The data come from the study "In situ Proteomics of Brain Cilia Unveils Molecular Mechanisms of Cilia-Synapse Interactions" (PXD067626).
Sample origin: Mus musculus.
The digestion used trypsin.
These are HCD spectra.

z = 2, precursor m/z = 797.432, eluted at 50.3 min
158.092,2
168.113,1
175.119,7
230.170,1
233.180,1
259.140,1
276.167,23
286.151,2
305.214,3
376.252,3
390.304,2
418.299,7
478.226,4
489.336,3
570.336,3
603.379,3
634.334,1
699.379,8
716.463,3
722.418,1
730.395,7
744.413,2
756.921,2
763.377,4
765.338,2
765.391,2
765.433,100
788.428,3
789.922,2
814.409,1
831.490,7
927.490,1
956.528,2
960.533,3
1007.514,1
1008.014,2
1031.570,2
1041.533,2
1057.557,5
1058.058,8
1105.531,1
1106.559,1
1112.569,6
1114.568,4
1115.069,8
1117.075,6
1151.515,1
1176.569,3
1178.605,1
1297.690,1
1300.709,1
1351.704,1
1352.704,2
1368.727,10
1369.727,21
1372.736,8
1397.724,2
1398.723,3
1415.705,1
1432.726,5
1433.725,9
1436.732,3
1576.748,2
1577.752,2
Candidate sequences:
1. (+304.21)-LANIDEAM(+15.99)LQR [near certain, 99%]
Theoretical neutral mass: 1592.8517 Da
Source protein: Arginine--tRNA ligase, cytoplasmic (Rars1, Q9D0I9)
Species: Mus musculus
Residues the ladder does not order: L9-Q10
Identified fragments: y1 175.119, y5 634.334, y6 763.377, y9 1105.531, y10 1176.569, b1 418.299, b2 489.336, b3 603.379, b4 716.463, b5 831.490, b6 960.533, b7 1031.570, b8 1178.605, y1-NH3 158.092, y2-NH3 286.151, y5-CH4SO 570.336, y6-CH4SO 699.379, y7-CH4SO 814.409, y8-CH4SO 927.490, y9-CH4SO 1041.533, y10-CH4SO 1112.569, a1 390.304, prec-CH4SO^2+ 765.433, prec-H2O^2+ 788.428, cleaved tag 305.214
Another precursor seems to contribute: (+304.21)-APAIRPGGTLGLSETADSDTR, charge 3, m/z 797.09; its peaks: y2 276.167, y4 478.226, y7 765.338, y11 1151.515, y16 1576.748